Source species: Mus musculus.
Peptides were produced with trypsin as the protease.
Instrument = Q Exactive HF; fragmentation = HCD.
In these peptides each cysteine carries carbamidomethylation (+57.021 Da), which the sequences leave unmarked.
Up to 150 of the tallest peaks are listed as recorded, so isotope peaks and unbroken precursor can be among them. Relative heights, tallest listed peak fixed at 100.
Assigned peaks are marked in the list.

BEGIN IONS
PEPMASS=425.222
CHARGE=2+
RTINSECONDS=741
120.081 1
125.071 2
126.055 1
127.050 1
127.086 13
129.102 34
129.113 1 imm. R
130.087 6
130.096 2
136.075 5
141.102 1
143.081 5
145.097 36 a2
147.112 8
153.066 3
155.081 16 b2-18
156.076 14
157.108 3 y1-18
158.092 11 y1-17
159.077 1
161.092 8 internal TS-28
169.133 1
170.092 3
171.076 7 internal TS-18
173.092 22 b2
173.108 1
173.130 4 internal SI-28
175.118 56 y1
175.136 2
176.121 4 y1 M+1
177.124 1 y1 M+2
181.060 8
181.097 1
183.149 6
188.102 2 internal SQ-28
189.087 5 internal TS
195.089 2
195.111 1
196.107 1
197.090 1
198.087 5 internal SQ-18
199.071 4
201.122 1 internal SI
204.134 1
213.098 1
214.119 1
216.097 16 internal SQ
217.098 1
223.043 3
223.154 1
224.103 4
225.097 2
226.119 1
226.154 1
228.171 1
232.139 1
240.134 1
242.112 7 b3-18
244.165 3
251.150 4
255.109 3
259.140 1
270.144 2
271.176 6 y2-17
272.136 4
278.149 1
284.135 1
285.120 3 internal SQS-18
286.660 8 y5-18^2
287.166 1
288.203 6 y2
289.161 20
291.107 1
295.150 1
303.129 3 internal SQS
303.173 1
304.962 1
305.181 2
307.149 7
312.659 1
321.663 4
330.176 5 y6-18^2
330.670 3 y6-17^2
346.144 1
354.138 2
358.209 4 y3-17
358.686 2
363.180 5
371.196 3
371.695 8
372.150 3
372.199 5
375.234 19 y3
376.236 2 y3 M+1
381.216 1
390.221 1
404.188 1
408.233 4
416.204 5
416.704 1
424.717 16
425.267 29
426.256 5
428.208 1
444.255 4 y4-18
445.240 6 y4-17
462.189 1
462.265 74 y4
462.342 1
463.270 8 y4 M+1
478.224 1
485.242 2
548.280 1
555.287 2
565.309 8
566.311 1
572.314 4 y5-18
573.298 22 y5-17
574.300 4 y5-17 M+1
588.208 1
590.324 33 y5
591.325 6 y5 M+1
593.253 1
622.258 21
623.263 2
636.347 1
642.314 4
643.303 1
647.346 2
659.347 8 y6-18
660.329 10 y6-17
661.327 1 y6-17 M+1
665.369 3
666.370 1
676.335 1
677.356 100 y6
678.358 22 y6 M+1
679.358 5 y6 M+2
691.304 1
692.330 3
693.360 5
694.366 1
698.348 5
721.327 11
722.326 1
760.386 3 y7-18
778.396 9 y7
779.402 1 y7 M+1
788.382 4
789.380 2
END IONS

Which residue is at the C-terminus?
Residue: arginine (R).

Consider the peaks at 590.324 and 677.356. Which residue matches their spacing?
The observed gap, 87.032, agrees with the residue mass of serine (S), 87.032.

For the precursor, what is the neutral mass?
Taking the proton mass 1.00728 off the m/z and then multiplying by 2 gives 848.429 Da.

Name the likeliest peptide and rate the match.
- ATSQSSIR [near certain]

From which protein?
Thioredoxin-related transmembrane protein 1 (Tmx1, Q8VBT0), residues 258 to 265.

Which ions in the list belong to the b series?
b2.